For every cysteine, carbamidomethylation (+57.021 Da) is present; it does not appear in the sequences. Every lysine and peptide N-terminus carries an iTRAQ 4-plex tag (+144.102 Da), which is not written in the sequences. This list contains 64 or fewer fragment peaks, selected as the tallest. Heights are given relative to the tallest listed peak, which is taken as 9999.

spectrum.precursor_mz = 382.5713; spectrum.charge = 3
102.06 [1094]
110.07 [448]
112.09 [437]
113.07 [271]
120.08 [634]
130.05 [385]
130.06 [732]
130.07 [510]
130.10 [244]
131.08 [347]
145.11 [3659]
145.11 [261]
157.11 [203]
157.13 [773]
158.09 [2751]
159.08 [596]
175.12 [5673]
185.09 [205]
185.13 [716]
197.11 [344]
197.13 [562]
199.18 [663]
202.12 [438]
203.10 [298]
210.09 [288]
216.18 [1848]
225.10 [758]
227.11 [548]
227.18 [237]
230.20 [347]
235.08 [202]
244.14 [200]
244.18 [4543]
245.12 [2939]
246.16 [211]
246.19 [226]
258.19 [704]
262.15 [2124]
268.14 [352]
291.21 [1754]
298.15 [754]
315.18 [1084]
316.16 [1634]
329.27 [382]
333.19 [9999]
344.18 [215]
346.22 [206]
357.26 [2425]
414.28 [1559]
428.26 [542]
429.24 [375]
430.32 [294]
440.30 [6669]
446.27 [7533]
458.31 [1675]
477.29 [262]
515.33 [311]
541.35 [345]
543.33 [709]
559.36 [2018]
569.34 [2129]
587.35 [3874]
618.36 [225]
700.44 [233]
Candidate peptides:
* VLTEIIASR - near certain, 99%
Formula: C48[13C]3H92N13[15N]O15 | Calculated monoisotopic mass: 1144.6938 Da | Matched intensity: 83% | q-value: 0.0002 | From protein: Annexin A5 (Anxa5, P48036) | Protein's organism: Mus musculus | Neutral mass: 1144.692 Da
Matched peaks: 333.19: y3 | 446.27: y4 | 440.30: b3-H2O | 175.12: y1 | 244.18: b1 | 587.35: b4 | 145.11: tag ion | 245.12: y2-NH3 | 158.09: y1-NH3 | 357.26: b2 | 569.34: b4-H2O | 262.15: y2 | 559.36: y5 | 216.18: a1 | 458.31: b3 | 316.16: y3-NH3 | 102.06: Imm-E | 315.18: y3-H2O | 157.13: int. IA-CO | 185.13: int. IA | 199.18: int. II-CO | 159.08: int. AS | 428.26: y4-H2O | 112.09: Imm-R-NH3 | 329.27: a2 | 429.24: y4-NH3 | 131.08: int. AS-CO | 541.35: y5-H2O | 430.32: a3 | 227.18: int. II | 700.44: b5 | 344.18: int. LTE | 157.11: y1-H2O | 244.14: y2-H2O

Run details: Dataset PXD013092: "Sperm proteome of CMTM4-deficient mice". In terms of species, the sample is from Mus musculus. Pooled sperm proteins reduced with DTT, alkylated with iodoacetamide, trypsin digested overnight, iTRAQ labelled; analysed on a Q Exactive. Experimental condition: material: sperm; itraq mix: Cmtm4 knockout and wild type. The digesting enzyme was trypsin. Instrument | Q Exactive.